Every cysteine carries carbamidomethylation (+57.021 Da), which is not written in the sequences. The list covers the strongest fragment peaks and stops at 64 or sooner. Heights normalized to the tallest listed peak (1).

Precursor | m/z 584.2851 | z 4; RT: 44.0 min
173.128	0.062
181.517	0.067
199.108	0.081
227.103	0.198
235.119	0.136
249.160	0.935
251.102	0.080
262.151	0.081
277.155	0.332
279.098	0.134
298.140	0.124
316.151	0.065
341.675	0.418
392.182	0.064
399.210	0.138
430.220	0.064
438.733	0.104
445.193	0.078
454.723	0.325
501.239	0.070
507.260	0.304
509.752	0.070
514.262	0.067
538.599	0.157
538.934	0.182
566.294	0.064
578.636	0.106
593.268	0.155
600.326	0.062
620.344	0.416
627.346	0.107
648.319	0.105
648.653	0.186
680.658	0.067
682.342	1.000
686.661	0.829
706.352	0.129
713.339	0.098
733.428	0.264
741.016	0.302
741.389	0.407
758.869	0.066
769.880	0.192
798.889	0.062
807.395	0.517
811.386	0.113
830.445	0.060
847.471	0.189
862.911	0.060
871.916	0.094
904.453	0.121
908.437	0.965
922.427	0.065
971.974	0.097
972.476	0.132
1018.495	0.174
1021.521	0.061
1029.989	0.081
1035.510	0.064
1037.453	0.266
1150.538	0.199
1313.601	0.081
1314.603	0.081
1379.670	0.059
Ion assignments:
y2 +SR 262.15
y3 +H 399.21
y5 +PW 682.34
y5(2+) 341.68
y6 +E 811.39
y7 +P 908.44
y7(2+) 454.72
y8 +L 1021.52
y11 +TEQ 1379.67
y12(2+) +H 758.87
y13(2+) +P 807.40
y13(3+) 538.60
y14(2+) +E 871.92
y16(2+) +SL 971.97
y16(3+) 648.32
y17(3+) +D 686.66
y18(3+) +Y 741.02
b2 +IY 277.16
b3 +D 392.18
b11 1313.60
y9-H2O(2+) 566.29
y13-NH3(2+) 798.89
y14-H2O(2+) 862.91
a2 249.16
int(EP-CO) 199.11
int(EP) 227.10
int(PH) 235.12
int(YD-CO) 251.10
int(YD) 279.10
int(DSL-H2O) 298.14
int(DSL) 316.15
int(DSLE) 445.19
int(PHTEQ) 593.27
int(PHTEQL) 706.35
y13(3+)+i 538.93
y16(3+)+i 648.65
y16(2+)+i 972.48
b11+i 1314.60
Match: IYDSLEPHTEQLPEPWHSR
Certainty: almost certain, 99%
Monoisotopic mass: 2333.1077 Da
Precursor mass error: +1.6 ppm
Explained intensity: 70%
Cleavages seen: 13 of 18
Measured neutral mass: 2333.111 Da

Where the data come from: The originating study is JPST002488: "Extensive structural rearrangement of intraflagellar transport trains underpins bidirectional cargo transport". Material from Chlamydomonas reinhardtii was analysed. Recorded for this sample: strain: CC-4422 (dhc1b-3, mt+); genotype: dhc1b-3 temperature-sensitive dynein-2 heavy chain mutant; material: cilia; treatment: 34 °C for 10 hours, in situ DSSO cross-linking; medium: Tris-acetate-phosphate (TAP); extract: DSSO cross-linked peptides, size exclusion chromatography fraction; fraction: SEC C4. Protein digestion was performed with trypsin. The spectra were recorded on Orbitrap Eclipse.